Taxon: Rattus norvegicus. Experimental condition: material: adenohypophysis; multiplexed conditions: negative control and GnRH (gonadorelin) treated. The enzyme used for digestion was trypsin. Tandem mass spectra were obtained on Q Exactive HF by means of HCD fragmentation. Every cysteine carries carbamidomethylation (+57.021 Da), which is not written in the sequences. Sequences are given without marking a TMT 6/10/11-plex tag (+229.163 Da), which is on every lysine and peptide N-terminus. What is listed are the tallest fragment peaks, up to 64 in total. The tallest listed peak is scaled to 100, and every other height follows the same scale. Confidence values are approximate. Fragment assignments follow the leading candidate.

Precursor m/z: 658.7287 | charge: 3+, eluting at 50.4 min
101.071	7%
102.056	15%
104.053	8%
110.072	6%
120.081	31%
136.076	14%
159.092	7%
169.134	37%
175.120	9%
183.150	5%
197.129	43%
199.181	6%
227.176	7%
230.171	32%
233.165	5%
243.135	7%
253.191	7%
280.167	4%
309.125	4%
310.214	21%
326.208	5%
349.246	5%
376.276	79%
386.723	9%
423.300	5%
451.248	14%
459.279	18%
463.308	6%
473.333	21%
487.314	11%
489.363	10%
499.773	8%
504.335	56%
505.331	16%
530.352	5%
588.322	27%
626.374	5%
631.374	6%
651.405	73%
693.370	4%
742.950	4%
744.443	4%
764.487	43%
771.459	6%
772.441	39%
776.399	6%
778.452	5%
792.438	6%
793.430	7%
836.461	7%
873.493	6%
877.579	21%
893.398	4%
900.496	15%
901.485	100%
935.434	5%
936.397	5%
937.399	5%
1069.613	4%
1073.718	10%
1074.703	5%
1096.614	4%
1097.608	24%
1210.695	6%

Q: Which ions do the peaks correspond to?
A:
mz,ion
376.28,y1
504.34,y2
651.41,y3
326.21,y3^2
764.49,y4
877.58,y5
588.32,b4
772.44,b6
901.49,b7
1097.61,b9
1210.70,b10
487.31,y2-NH3
744.44,a6
873.49,a7
1069.61,a9
169.13,internal PV-CO
197.13,internal PV
199.18,internal IL-CO
227.18,internal IL
243.14,internal IE
310.21,internal PVI
423.30,internal PVIL
101.07,immonium Q
102.06,immonium E
120.08,immonium F
230.17,intact tag

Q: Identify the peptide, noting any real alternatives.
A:
* SVGN(deam)AIEPVILFQK (prob. 0.95)

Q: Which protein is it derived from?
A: Microtubule-associated protein 1B (Map1b, P15205), residues 401 to 414.

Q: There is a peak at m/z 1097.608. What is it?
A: Ion: b9. m/z: 1097.608. Corresponds to the first 9 residues (SVGNAIEPV), charge 1+.